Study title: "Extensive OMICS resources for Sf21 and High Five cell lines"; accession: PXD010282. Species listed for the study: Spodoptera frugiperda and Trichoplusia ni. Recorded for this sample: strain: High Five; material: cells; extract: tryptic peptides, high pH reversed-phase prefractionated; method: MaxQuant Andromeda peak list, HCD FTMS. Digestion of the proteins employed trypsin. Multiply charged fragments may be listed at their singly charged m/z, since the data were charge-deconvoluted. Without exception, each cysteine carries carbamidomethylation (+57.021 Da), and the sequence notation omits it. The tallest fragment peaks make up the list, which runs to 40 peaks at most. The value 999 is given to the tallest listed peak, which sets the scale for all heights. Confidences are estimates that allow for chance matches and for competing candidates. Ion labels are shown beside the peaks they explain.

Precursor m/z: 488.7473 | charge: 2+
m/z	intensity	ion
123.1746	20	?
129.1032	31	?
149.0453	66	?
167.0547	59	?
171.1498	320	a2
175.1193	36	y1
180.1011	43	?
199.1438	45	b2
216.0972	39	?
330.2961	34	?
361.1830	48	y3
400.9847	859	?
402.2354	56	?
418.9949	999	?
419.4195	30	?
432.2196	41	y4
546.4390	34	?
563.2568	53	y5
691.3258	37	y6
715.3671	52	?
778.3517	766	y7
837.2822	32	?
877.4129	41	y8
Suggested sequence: VVSQMAGER, probability 0.99
Modified residues: none; Chemical formula: C39H69N13O14S; Theoretical neutral mass: 975.4808 Da; Precursor error: -0.7 ppm; Explained intensity: 37%; Bond coverage: 7 of 8; Source protein: Myosin-IB isoform X1 (LOC113492074, A0A7E5VA48); Location: 257-265; Observed mass: 975.480 Da; Residues whose order the peaks leave open: G7-E8